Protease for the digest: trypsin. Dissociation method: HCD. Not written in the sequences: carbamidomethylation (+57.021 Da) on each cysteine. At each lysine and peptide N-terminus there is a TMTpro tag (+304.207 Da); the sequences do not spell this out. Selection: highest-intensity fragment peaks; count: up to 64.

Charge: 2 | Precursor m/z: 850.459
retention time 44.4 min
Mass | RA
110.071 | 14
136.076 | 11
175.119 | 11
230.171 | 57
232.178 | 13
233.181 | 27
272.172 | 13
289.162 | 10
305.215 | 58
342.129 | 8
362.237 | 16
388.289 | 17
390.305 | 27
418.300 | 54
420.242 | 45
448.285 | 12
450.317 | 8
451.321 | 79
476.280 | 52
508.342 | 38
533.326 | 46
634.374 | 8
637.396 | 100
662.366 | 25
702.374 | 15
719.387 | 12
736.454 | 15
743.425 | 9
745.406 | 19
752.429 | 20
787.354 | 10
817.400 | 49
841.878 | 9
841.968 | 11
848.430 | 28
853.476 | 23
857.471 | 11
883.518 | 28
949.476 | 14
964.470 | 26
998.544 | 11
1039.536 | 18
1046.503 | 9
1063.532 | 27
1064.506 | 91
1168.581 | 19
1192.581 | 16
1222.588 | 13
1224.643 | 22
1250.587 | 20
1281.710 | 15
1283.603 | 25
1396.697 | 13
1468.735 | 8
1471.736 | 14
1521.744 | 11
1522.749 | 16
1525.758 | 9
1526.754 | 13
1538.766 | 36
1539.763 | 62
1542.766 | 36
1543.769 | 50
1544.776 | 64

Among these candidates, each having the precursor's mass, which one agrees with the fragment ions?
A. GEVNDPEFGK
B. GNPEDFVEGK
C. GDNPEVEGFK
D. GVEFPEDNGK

Select B (GNPEDFVEGK). b and y ions matched in the spectrum: 4 for A, 13 for B, 4 for C and 4 for D.

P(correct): 99%
Peak labels:
- y1, 451.32
- intact tag, 305.22
- b2, 476.28
- b5, 817.40
- y2, 508.34
- y5, 883.52
- b7, 1063.53
- b6, 964.47
- y8, 1224.64
- b8, 1192.58
- b1, 362.24
- y4, 736.45
- b4, 702.37
- a2, 448.29
- y6, 998.54
- b7-NH3, 1046.50
- PED internal, 342.13